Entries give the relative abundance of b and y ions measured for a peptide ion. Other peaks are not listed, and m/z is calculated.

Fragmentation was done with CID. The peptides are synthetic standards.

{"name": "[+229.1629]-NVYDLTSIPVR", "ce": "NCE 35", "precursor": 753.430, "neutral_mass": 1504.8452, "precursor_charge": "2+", "moz": [344.213, 371.240, 443.282, 484.324, 532.293, 571.356, 581.827, 606.345, 672.404, 721.372, 785.488, 834.456, 900.515, 935.504, 1022.536, 1063.578, 1135.620, 1162.647, 1331.741], "i": [900, 500, 900, 200, 200, 300, 100, 400, 700, 10000, 4600, 500, 600, 400, 600, 1300, 400, 600, 400], "ann": ["b(1)", "y(3)", "b(2)", "y(4)", "y(9)++", "y(5)", "y(10)++", "b(3)", "y(6)", "b(4)", "y(7)", "b(5)", "y(8)", "b(6)", "b(7)", "y(9)", "b(8)", "y(10)", "b(10)"]}

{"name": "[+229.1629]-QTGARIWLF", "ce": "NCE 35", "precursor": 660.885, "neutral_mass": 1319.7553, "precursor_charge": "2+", "moz": [279.170, 358.229, 367.721, 372.222, 428.764, 431.750, 459.276, 465.250, 482.274, 516.298, 521.803, 578.334, 587.335, 734.435, 743.436, 805.472, 856.520, 862.493, 963.541, 1042.599, 1155.684], "i": [400, 1899, 100, 2300, 800, 300, 500, 400, 200, 500, 6699, 10000, 9199, 300, 400, 300, 300, 1300, 3101, 800, 200], "ann": ["y(2)", "b(1)", "y(5)++", "b(5)++", "b(6)++", "y(7)++", "b(2)", "y(3)", "y(8)++", "b(3)", "b(7)++", "y(4)", "b(4)", "y(5)", "b(5)", "y(6)", "b(6)", "y(7)", "y(8)", "b(7)", "b(8)"]}

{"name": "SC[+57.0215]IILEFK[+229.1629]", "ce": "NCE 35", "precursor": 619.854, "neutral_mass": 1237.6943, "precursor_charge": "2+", "moz": [248.070, 376.276, 474.238, 496.323, 523.344, 576.338, 587.322, 652.387, 716.365, 765.471, 863.433, 878.555, 991.639], "i": [1000, 10000, 9902, 300, 5498, 1000, 7998, 400, 4399, 8501, 4099, 100, 500], "ann": ["b(2)", "y(1)", "b(4)", "y(6)++", "y(2)", "y(7)++", "b(5)", "y(3)", "b(6)", "y(4)", "b(7)", "y(5)", "y(6)"]}

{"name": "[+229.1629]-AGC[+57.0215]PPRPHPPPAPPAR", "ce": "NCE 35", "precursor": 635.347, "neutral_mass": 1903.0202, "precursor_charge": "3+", "moz": [220.634, 246.156, 301.207, 343.209, 353.206, 358.229, 401.732, 434.737, 440.262, 470.262, 483.263, 511.299, 518.259, 518.788, 551.793, 596.839, 600.319, 608.352, 615.312, 645.365, 648.845, 693.891, 697.372, 705.404, 712.365, 732.890, 773.907, 781.417, 802.457, 829.943, 865.462, 868.466, 939.516, 965.519, 1036.569, 1102.578], "i": [200, 100, 300, 200, 300, 400, 1000, 1899, 800, 300, 400, 800, 1300, 800, 2500, 1400, 10000, 7402, 9800, 200, 600, 1600, 800, 1400, 300, 4900, 700, 600, 3601, 1801, 4099, 300, 200, 200, 1600, 500], "ann": ["y(4)++", "y(2)", "b(1)", "y(3)", "y(7)++", "b(2)", "y(8)++", "b(6)++", "y(4)", "y(9)++", "b(7)++", "y(5)", "b(3)", "y(10)++", "b(8)++", "y(11)++", "b(9)++", "y(6)", "b(4)", "y(12)++", "b(10)++", "y(13)++", "b(11)++", "y(7)", "b(5)", "b(12)++", "y(14)++", "b(13)++", "y(8)", "b(14)++", "b(15)++", "b(6)", "y(9)", "b(7)", "y(10)", "b(8)"]}

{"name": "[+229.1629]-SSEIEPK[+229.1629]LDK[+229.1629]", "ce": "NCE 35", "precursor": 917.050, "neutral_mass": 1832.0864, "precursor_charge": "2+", "moz": [317.202, 376.276, 404.234, 491.303, 529.852, 533.277, 594.374, 604.387, 615.361, 646.361, 650.916, 671.903, 715.437, 729.416, 758.953, 775.404, 872.456, 961.645, 1058.697, 1187.740, 1229.714, 1300.824, 1342.798, 1429.867, 1457.825, 1516.899], "i": [300, 5601, 300, 600, 2300, 2800, 700, 600, 300, 1600, 600, 700, 300, 10000, 1100, 6499, 200, 300, 5498, 1400, 1100, 1400, 500, 300, 5200, 200], "ann": ["b(1)", "y(1)", "b(2)", "y(2)", "y(5)++", "b(3)", "y(6)++", "y(3)", "b(7)++", "b(4)", "y(7)++", "b(8)++", "y(8)++", "b(9)++", "y(9)++", "b(5)", "b(6)", "y(4)", "y(5)", "y(6)", "b(7)", "y(7)", "b(8)", "y(8)", "b(9)", "y(9)"]}